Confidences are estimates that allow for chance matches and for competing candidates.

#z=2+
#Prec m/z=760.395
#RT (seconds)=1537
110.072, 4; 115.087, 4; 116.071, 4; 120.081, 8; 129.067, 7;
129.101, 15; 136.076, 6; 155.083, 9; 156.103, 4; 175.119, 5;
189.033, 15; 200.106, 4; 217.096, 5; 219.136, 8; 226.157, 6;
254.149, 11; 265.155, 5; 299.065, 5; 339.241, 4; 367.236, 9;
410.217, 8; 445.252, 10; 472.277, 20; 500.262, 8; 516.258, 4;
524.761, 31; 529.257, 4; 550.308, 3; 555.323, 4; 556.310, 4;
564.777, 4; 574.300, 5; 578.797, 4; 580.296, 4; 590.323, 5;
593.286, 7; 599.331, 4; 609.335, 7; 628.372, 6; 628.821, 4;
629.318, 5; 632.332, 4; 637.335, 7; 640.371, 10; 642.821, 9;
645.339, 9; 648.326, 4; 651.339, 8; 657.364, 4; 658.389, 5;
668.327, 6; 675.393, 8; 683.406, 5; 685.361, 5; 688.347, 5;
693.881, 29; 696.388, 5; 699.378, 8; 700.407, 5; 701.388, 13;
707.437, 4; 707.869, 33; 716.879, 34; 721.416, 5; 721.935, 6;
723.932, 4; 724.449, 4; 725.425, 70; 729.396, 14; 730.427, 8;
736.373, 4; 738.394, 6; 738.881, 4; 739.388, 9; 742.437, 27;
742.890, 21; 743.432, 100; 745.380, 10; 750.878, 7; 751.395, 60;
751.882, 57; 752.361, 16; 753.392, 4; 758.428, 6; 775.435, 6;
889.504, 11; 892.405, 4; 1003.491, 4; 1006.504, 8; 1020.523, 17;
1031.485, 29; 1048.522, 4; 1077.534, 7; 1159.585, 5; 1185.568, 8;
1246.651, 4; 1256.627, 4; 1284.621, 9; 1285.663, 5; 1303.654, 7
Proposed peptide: GAAGSRMNFRPGVLS
Assignment confidence: 99%
PTMs: none
Chemical formula: C64H106N22O19S
Calculated mass: 1518.7725 Da
From protein: Inter-alpha-trypsin inhibitor heavy chain H4 (ITIH4, Q14624)
Species: Homo sapiens
Order taken from the database: G1-A2, S5-R6, P11-V13
What each peak is: imm(F) at 120.081, b2 at 129.067, b3 at 200.106, y2 at 219.136, int(PGV) at 254.149, int(PGVL) at 367.236, y8 2+ at 445.252, y5 at 472.277, b6 at 500.262, b10-NH3 2+ at 516.258, b10 2+ at 524.761, b11-NH3 2+ at 564.777, y10-NH3 2+ at 580.296, b12-NH3 2+ at 593.286, y6 at 628.372, y11 2+ at 632.332, b13-NH3 2+ at 642.821, b13 2+ at 651.339, b14 2+ at 707.869, parent-H2O 2+ at 751.395, parent-NH3 2+ at 751.882, y7-NH3 at 758.428, y7 at 775.435, y8 at 889.504, b9 at 892.405, y9-NH3 at 1003.491, y9 at 1020.523, b10-NH3 at 1031.485, b10 at 1048.522, y10-NH3 at 1159.585, b12-NH3 at 1185.568, y11-NH3 at 1246.651, b13-NH3 at 1284.621, y12-NH3 at 1303.654

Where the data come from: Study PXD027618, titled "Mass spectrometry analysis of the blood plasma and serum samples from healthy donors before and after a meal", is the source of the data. The sample under study is from Homo sapiens. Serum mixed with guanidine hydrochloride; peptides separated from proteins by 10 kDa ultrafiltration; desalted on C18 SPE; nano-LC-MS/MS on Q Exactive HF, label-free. Experimental condition: material: blood serum; clinical group: healthy; extract: endogenous peptides (below 10 kDa ultrafiltrate, C18 desalted). Peptides analyzed as is, no protease digest. The mass spectrometer was Q Exactive HF.